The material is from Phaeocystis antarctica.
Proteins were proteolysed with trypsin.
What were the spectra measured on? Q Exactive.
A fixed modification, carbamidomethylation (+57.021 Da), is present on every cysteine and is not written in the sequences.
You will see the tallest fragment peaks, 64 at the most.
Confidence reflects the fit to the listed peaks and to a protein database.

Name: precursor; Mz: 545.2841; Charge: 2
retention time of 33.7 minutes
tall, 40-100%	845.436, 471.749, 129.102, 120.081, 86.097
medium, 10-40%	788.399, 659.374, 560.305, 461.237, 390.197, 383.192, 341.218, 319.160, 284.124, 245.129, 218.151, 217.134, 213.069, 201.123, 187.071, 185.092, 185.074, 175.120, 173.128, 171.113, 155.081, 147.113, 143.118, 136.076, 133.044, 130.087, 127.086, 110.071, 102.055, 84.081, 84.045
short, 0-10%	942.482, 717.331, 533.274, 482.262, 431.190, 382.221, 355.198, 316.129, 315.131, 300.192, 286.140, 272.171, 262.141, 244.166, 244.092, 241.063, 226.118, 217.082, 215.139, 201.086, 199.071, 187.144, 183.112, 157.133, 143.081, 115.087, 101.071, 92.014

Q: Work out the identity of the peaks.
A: 147.113 = y1; 262.141 = y2; 319.160 = y3; 390.197 = y4; 461.237 = y5; 560.305 = y6; 659.374 = y7; 845.436 = y9; 942.482 = y10; 471.749 = y10++; 245.129 = b2; 431.190 = b4; 129.102 = y1-H2O; 130.087 = y1-NH3; 217.134 = a2; 115.087 = int(AA-CO); 127.086 = int(PG-CO); 143.081 = int(AA); 143.118 = int(VA-CO); 155.081 = int(PG); 171.113 = int(VA); 187.071 = int(GE); 244.092 = int(AGD); 284.124 = int(PGE); 286.140 = int(GEV); 315.131 = int(AAGD); 341.218 = int(VVAA); 383.192 = int(PGEV); 482.262 = int(PGEVV); 84.045 = imm. E-H2O; 84.081 = imm. K-NH3; 102.055 = imm. E; 120.081 = imm. F

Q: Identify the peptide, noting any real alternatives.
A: FPGEVVAAGDK
Est. probability: 0.99

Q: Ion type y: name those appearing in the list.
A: y1, y2, y3, y4, y5, y6, y7, y9 and y10.